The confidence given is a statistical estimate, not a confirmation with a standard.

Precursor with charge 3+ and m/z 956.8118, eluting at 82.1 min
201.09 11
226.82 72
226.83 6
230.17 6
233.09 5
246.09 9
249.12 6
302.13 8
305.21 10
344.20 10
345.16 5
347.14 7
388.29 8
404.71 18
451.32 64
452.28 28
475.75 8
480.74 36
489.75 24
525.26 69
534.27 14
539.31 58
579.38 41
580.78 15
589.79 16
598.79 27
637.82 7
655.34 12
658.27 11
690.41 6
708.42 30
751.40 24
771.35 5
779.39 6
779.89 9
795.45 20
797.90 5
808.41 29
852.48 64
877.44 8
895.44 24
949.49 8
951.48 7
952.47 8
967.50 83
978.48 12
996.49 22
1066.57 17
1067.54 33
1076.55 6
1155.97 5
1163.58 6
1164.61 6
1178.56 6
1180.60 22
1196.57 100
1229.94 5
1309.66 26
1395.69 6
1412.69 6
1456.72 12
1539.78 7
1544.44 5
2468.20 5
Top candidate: [TMTpro]-FSPN[Deamidated]GSTAEIFTMNVDGSEQK[TMTpro]
Estimated probability: 95%
Modified residues: a TMTpro tag on the N-terminus, deamidation on N4 and a TMTpro tag on K21
Calculated mass: 2867.4144 Da
Mass error: -0.3 ppm
Bond coverage: 17 of 20
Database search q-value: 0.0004
Assigned peaks:
m/z 1196.57: b9
m/z 967.50: y6
m/z 852.48: y5
m/z 451.32: y1
m/z 539.31: b2
m/z 579.38: y2
m/z 1067.54: b8
m/z 708.42: y3
m/z 808.41: b5
m/z 452.28: b1
m/z 1309.66: b10
m/z 895.44: b6
m/z 751.40: b4
m/z 996.49: b7
m/z 795.45: y4
m/z 1066.57: y7
m/z 1456.72: b11
m/z 978.48: b7-18
m/z 201.09: int AE
m/z 305.21: whole tag
m/z 246.09: int MN
m/z 877.44: b6-18
m/z 949.49: y6-18
m/z 302.13: int TAE
m/z 1539.78: b12-18
m/z 347.14: int TMN
m/z 690.41: y3-18
m/z 1163.58: y8-17
m/z 1412.69: y10
m/z 1178.56: b9-18
m/z 249.12: int FT
m/z 233.09: int TM
m/z 345.16: int MNV

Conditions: Proteins were subjected to digestion with trypsin. The experiment used Orbitrap Fusion Lumos as its mass spectrometer.